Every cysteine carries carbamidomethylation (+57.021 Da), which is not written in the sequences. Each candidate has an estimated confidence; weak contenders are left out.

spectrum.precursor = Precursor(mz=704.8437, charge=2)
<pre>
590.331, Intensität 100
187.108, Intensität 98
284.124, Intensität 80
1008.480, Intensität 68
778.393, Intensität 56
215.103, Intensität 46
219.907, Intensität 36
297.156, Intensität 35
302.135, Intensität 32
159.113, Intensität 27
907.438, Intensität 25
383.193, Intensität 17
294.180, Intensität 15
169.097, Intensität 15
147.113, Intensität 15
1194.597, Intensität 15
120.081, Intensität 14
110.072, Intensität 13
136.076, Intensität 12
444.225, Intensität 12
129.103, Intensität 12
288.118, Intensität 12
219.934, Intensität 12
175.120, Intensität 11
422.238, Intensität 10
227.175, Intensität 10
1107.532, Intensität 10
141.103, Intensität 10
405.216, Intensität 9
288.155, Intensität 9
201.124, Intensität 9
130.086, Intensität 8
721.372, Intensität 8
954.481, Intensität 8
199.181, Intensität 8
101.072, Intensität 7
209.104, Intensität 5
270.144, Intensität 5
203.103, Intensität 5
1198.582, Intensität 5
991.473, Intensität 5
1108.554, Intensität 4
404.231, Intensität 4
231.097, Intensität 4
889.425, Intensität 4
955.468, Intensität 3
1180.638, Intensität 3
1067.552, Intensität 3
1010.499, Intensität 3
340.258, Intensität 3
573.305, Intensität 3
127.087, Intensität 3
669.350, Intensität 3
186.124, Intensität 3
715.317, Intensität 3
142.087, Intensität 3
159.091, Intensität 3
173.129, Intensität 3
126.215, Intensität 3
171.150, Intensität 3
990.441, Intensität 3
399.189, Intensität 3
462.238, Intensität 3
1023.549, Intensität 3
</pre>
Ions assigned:
ion	m/z
y1 +K	147.113
y2 +F	294.180
y3 +Q	422.238
y5 +PA	590.331
y6 +M	721.372
y7 +G	778.393
y8 +E	907.438
y9 +T	1008.480
b2 +DV	215.103
b3 +S	302.135
y1-H2O	129.103
y1-NH3	130.086
y3-H2O	404.231
y3-NH3	405.216
y5-NH3	573.305
y8-H2O	889.425
b3-H2O	284.124
b4-H2O	383.193
a2	187.108
int PA-CO	141.103
int PA	169.097
int VT-CO	173.129
int VT	201.124
int TE-CO	203.103
int TE	231.097
int SVT-H2O	270.144
int TEG	288.118
int SVT	288.155
int PAQ	297.156
int PAQF	444.225
Q immonium	101.072
F immonium	120.081
Best candidate: DVSVTEGMPAQFK
P(correct): 0.99
Formula: C61H97N15O21S | Monoisotopic mass: 1407.6704 Da | Matched intensity: 76% | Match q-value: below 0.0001 | Observed mass: 1407.673 Da | Residues whose order the peaks leave open: D1-V2, P9-A10

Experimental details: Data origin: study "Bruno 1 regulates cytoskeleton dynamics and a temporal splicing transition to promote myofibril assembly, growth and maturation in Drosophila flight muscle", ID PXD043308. The specimen is from Drosophila melanogaster. Sample details: material: flight muscle. The protein sample was treated with trypsin for digestion. The instrument was Q Exactive HF, and the fragmentation method was HCD.